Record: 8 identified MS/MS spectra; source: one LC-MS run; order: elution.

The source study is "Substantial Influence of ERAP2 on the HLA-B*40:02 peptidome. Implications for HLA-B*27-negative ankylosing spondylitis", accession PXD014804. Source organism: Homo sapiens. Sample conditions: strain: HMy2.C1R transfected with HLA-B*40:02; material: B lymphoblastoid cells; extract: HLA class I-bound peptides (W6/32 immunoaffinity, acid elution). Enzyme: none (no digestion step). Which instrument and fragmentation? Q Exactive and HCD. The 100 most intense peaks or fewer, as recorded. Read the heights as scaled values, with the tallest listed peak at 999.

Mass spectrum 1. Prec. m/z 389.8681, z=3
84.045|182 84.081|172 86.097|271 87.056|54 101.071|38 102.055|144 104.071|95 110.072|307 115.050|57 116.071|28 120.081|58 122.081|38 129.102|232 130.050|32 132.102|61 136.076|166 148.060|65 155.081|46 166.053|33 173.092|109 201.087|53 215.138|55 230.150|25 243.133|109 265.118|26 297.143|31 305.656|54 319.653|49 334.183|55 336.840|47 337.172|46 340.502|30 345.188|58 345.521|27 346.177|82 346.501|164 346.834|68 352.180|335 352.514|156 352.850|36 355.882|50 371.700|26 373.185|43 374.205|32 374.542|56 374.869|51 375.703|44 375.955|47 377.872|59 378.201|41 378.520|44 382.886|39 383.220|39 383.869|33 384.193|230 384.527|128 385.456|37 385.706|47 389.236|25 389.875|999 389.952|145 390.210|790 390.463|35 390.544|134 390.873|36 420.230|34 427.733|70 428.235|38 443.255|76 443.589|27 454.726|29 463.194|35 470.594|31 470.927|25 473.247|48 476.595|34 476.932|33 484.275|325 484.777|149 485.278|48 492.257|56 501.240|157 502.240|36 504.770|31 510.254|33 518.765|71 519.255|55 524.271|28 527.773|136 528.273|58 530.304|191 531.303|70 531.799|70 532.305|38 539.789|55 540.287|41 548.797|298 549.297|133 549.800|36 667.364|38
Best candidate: RESQHNRQL
Match confidence: 90%
Share of listed intensity explained: 26%
Bonds covered: 5 of 8
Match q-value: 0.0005
Taxon: Homo sapiens
Assignments: imm(H) at 110.072, imm(L/I) at 86.097, precursor-NH3+++ at 384.193, y(4)+ at 530.304, imm(E-H2O) at 84.045, b(4)+ at 501.240, imm(E) at 102.055, precursor-NH3+++ isotope at 384.527, y(2)-NH3+ at 243.133, b(8)++ at 518.765, y(4)+ isotope at 531.303, y(1)+ at 132.102, a(3)+ at 345.188, y(5)++ at 334.183, imm(N) at 87.056, b(5)++ at 319.653, a(4)+ at 473.247, b(3)+ at 373.185, imm(Q) at 101.071, y(5)+ at 667.364, y(4)+ 2nd isotope at 532.305, b(4)+ isotope at 502.240, precursor-H2O+++ at 383.869, b(7)++ at 454.726

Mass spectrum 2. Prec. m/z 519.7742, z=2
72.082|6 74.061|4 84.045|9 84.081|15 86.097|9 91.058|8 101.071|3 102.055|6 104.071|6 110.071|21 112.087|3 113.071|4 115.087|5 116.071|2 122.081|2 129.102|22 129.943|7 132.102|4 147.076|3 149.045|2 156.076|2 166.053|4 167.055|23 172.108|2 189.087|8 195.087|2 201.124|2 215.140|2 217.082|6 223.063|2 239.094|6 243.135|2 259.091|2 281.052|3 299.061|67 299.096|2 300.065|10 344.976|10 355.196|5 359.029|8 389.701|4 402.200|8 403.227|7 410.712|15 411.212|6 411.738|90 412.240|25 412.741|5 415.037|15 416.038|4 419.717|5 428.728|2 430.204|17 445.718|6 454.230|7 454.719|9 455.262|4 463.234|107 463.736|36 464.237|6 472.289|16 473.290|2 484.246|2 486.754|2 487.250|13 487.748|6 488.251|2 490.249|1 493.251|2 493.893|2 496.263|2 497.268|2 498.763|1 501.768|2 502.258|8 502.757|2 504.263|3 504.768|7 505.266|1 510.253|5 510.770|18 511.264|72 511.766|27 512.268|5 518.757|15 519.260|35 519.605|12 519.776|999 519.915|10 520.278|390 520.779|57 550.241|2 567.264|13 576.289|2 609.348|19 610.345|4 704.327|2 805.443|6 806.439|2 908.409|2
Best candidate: SEGRHPRSL
Match confidence: 95%
Share of listed intensity explained: 77%
Bonds covered: 5 of 8
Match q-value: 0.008
Taxon: Homo sapiens
Assignments: precursor++ at 519.776, precursor++ isotope at 520.278, y(7)++ at 411.738, precursor-NH3++ at 511.264, precursor++ 2nd isotope at 520.779, precursor-NH3++ isotope at 511.766, y(7)++ isotope at 412.240, imm(H) at 110.071, y(5)+ at 609.348, precursor-H2O++ at 510.770, b(4)+ at 430.204, y(4)+ at 472.289, b(7)++ at 410.712, b(5)+ at 567.264, imm(L/I) at 86.097, imm(E-H2O) at 84.045, b(7)-NH3++ at 402.200, a(2)+ at 189.087, b(8)++ at 454.230, y(7)-NH3++ at 403.227, y(7)-NH3+ at 805.443, b(2)+ at 217.082, b(8)-NH3++ at 445.718, b(7)++ isotope at 411.212, imm(E) at 102.055, precursor-NH3++ 2nd isotope at 512.268, y(7)++ 2nd isotope at 412.741, y(4)-NH3+ at 455.262, y(1)+ at 132.102, imm(R-NH3) at 112.087, y(4)+ isotope at 473.290, b(5)-NH3+ at 550.241, y(2)-H2O+ at 201.124

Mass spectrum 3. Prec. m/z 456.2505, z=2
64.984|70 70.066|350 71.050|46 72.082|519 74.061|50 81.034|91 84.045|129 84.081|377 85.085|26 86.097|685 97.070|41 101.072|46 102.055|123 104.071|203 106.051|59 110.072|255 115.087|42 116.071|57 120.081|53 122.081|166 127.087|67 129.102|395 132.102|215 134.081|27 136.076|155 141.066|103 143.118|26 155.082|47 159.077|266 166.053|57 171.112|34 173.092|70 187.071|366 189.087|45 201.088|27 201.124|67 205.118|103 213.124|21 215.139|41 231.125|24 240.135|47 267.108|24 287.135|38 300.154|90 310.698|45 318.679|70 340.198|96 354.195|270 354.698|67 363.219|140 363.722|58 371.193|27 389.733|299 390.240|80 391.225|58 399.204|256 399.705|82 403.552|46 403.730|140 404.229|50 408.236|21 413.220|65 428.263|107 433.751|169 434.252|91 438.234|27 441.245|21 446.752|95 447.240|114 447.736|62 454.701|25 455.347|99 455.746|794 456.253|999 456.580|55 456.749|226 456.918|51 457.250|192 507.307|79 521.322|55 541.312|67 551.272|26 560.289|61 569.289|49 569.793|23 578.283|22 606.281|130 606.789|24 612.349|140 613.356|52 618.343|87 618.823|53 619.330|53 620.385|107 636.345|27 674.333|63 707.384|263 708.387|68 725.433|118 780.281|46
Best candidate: GELAKHAVS
Match confidence: 99%
Share of listed intensity explained: 48%
Bonds covered: 7 of 8
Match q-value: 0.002
Assignments: precursor++ at 456.253, imm(L/I) at 86.097, imm(V) at 72.082, imm(K-NH3) at 84.081, b(2)+ at 187.071, b(7)++ at 354.195, a(2)+ at 159.077, b(7)+ at 707.384, imm(H) at 110.072, y(6)+ at 612.349, b(8)++ at 403.730, y(7)++ at 363.219, imm(E-H2O) at 84.045, imm(E) at 102.055, y(7)+ at 725.433, precursor-H2O++ at 447.240, y(2)+ at 205.118, b(3)+ at 300.154, b(6)-H2O+ at 618.343, b(6)++ at 318.679, b(7)+ isotope at 708.387, y(5)+ at 541.312, b(7)++ isotope at 354.698, y(4)+ at 413.220, precursor-NH3++ at 447.736, y(1)+ at 106.051, y(7)++ isotope at 363.722, y(6)+ isotope at 613.356, b(8)++ isotope at 404.229, int(AV) at 171.112, b(6)+ at 636.345, b(4)+ at 371.193, imm(K-NH3) isotope at 85.085, int(AV-CO) at 143.118, int(AKHA) at 408.236

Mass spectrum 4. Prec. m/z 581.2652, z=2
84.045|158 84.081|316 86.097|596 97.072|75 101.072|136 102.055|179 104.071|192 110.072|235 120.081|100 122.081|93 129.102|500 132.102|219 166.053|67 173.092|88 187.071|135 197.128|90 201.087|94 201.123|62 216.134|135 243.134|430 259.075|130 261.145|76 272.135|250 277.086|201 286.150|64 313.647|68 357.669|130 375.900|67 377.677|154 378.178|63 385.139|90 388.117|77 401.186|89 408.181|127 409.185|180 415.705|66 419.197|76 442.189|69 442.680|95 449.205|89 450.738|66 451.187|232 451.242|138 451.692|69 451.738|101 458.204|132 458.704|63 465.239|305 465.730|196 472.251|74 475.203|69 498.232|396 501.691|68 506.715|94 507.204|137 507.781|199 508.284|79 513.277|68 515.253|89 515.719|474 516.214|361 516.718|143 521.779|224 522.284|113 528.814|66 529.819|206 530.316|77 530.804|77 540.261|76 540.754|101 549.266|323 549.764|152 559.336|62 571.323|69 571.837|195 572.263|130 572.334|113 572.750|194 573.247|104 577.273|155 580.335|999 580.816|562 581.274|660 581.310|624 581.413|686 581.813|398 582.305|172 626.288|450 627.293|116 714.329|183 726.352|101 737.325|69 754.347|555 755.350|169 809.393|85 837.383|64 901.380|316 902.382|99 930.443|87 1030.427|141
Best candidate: RDPEQQM[Oxidation]EL
Match confidence: 99%
Share of listed intensity explained: 36%
Bonds covered: 6 of 8
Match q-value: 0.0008
Taxon: Homo sapiens
Assignments: imm(L/I) at 86.097, b(6)+ at 754.347, b(8)++ at 515.719, b(5)+ at 626.288, y(2)-H2O+ at 243.134, b(4)+ at 498.232, precursor-CH4SO++ at 549.266, b(7)+ at 901.380, b(2)+ at 272.135, y(1)+ at 132.102, precursor-NH3++ at 572.750, imm(E) at 102.055, b(6)+ isotope at 755.350, imm(E-H2O) at 84.045, b(6)++ at 377.677, precursor-CH4SO++ isotope at 549.764, b(8)+ at 1030.427, b(8)-NH3++ at 507.204, imm(Q) at 101.072, precursor-H2O++ at 572.263, y(3)+ at 408.181, b(5)+ isotope at 627.293, precursor-NH3++ isotope at 573.247, a(6)+ at 726.352, b(7)+ isotope at 902.382, b(7)-NH3++ at 442.680, b(8)-H2O++ at 506.715, y(2)+ at 261.145, b(6)-NH3+ at 737.325, b(7)-H2O++ at 442.189, b(5)++ at 313.647, b(7)-CH4SO+ at 837.383, b(6)++ isotope at 378.178

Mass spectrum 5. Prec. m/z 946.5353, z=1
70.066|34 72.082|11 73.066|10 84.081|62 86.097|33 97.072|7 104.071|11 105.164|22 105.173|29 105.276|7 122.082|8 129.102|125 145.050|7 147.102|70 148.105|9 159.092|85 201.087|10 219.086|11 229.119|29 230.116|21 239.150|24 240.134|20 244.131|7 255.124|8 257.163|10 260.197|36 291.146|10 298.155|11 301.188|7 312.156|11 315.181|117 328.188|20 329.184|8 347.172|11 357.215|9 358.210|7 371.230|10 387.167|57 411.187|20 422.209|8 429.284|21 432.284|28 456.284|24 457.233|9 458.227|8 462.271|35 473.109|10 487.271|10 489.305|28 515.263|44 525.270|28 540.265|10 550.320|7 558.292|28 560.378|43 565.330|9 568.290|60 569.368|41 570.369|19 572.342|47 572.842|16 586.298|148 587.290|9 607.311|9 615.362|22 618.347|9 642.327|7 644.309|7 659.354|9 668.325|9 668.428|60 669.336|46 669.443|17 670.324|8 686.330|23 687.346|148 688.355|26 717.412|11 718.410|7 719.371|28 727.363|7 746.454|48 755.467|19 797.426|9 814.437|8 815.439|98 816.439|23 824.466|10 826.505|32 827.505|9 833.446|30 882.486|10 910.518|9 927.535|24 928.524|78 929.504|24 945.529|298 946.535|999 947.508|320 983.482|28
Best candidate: AEWKATKL
Match confidence: 99%
Share of listed intensity explained: 51%
Bonds covered: 6 of 7
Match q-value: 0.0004
Taxon: Homo sapiens
Assignments: precursor+ at 946.535, b(5)+ at 586.298, b(6)+ at 687.346, b(7)+ at 815.439, imm(W) at 159.092, precursor-H2O+ at 928.524, imm(K-NH3) at 84.081, b(5)-H2O+ at 568.290, b(3)+ at 387.167, y(6)+ at 746.454, b(6)-H2O+ at 669.336, b(4)+ at 515.263, y(5)+ at 560.378, y(2)+ at 260.197, imm(L/I) at 86.097, y(4)+ at 432.284, b(6)+ isotope at 688.355, precursor-NH3+ at 929.504, b(7)+ isotope at 816.439, int(KATK) at 429.284, b(2)+ at 201.087, a(6)+ at 659.354, b(7)-H2O+ at 797.426, b(6)-NH3+ at 670.324, int(KAT) at 301.188

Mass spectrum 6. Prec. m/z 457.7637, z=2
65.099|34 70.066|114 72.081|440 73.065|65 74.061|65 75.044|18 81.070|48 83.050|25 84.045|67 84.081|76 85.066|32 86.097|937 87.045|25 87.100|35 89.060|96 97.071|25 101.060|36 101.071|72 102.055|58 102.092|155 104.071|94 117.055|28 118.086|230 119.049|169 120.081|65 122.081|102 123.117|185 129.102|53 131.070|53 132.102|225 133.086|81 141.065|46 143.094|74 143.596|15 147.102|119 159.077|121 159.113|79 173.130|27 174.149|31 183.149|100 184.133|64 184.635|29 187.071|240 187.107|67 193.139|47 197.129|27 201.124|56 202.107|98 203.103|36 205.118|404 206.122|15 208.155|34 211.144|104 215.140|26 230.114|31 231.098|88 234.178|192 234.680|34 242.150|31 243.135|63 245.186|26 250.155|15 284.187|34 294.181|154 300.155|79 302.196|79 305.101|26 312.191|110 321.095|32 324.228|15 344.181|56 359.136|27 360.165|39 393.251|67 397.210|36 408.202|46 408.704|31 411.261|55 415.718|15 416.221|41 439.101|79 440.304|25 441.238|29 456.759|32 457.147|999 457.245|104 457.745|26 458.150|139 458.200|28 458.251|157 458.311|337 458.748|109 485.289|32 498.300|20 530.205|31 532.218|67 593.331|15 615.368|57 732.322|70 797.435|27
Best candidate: GELPITVSV
Match confidence: 99%
Share of listed intensity explained: 36%
Bonds covered: 5 of 8
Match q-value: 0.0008
Taxon: Homo sapiens
Assignments: imm(L/I) at 86.097, imm(V) at 72.081, y(2)+ at 205.118, b(2)+ at 187.071, y(1)+ at 118.086, int(PIT-H2O) at 294.181, a(2)+ at 159.077, imm(P) at 70.066, int(PIT) at 312.191, b(3)+ at 300.155, imm(E-H2O) at 84.045, y(2)-H2O+ at 187.107, imm(T) at 74.061, imm(E) at 102.055, y(6)+ at 615.368, int(PITV) at 411.261, b(4)+ at 397.210, imm(L/I) isotope at 87.100, b(8)+ at 797.435, b(6)-H2O+ at 593.331, int(LPI) at 324.228, y(2)+ isotope at 206.122

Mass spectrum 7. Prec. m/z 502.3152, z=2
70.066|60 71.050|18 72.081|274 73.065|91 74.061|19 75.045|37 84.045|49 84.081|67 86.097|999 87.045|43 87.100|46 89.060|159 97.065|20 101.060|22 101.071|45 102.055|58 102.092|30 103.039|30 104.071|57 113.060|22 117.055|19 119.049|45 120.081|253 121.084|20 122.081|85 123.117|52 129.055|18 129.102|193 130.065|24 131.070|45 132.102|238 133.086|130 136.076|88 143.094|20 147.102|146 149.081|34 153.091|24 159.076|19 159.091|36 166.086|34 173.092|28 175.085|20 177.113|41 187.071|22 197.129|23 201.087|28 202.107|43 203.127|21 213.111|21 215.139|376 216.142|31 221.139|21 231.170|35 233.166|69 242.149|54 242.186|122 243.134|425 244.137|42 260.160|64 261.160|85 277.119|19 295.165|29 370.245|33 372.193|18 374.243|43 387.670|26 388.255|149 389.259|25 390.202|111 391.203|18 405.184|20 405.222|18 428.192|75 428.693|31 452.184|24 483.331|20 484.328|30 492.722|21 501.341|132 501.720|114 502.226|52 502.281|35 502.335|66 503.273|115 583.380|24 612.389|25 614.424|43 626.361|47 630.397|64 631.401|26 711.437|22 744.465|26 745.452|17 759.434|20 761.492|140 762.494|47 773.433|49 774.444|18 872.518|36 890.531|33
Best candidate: IEFIIKQL
Match confidence: 99%
Share of listed intensity explained: 55%
Bonds covered: 6 of 7
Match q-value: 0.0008
Taxon: Homo sapiens
Assignments: imm(L/I) at 86.097, b(2)+ at 243.134, a(2)+ at 215.139, imm(F) at 120.081, y(1)+ at 132.102, y(3)+ at 388.255, y(6)+ at 761.492, int(IK) at 242.186, b(3)+ at 390.202, int(FI) at 261.160, int(FI-CO) at 233.166, imm(K-NH3) at 84.081, int(FIIK) at 502.335, y(2)+ at 260.160, imm(E) at 102.055, y(2)-H2O+ at 242.149, imm(E-H2O) at 84.045, y(6)+ isotope at 762.494, imm(L/I) isotope at 87.100, imm(Q) at 101.071, int(FII) at 374.243, y(5)+ at 614.424, b(2)+ isotope at 244.137, b(7)+ at 872.518, y(7)+ at 890.531, y(3)-H2O+ at 370.245, a(2)+ isotope at 216.142, b(6)+ at 744.465, y(3)+ isotope at 389.259, y(4)-H2O+ at 483.331, imm(F) isotope at 121.084, int(EF) at 277.119, b(3)+ isotope at 391.203, b(3)-H2O+ at 372.193

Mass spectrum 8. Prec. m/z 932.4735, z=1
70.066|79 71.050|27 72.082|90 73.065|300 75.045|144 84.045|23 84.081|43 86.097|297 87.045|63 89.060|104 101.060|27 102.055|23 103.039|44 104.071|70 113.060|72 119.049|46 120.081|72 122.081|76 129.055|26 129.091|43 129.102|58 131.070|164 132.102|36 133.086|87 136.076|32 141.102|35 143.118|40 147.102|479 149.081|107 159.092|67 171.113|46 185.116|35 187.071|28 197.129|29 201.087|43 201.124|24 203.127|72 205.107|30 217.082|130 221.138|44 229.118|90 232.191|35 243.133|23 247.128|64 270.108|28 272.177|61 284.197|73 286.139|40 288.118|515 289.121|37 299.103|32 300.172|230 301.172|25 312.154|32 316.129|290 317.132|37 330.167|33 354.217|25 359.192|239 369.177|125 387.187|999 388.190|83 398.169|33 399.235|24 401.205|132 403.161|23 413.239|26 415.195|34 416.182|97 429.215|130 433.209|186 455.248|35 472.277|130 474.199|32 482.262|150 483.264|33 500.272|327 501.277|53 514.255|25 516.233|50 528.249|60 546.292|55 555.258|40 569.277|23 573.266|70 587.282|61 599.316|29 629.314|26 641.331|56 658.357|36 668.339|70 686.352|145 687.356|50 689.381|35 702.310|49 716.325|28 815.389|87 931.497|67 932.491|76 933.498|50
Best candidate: SEAVIWEV
Match confidence: 90%
Share of listed intensity explained: 49%
Bonds covered: 6 of 7
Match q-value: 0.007
Assignments: b(4)+ at 387.187, b(3)+ at 288.118, b(5)+ at 500.272, imm(L/I) at 86.097, a(4)+ at 359.192, y(3)+ at 433.209, b(5)-H2O+ at 482.262, b(6)+ at 686.352, a(5)+ at 472.277, int(IWE) at 429.215, b(2)+ at 217.082, b(4)-H2O+ at 369.177, y(2)-H2O+ at 229.118, imm(V) at 72.082, b(7)+ at 815.389, b(4)+ isotope at 388.190, int(AVI) at 284.197, b(6)-H2O+ at 668.339, imm(W) at 159.092, y(2)+ at 247.128, y(4)+ at 546.292, b(5)+ isotope at 501.277, b(6)+ isotope at 687.356, b(3)+ isotope at 289.121, a(6)+ at 658.357, y(3)-H2O+ at 415.195, b(5)-H2O+ isotope at 483.264, int(EAVI) at 413.239, imm(E-H2O) at 84.045, imm(E) at 102.055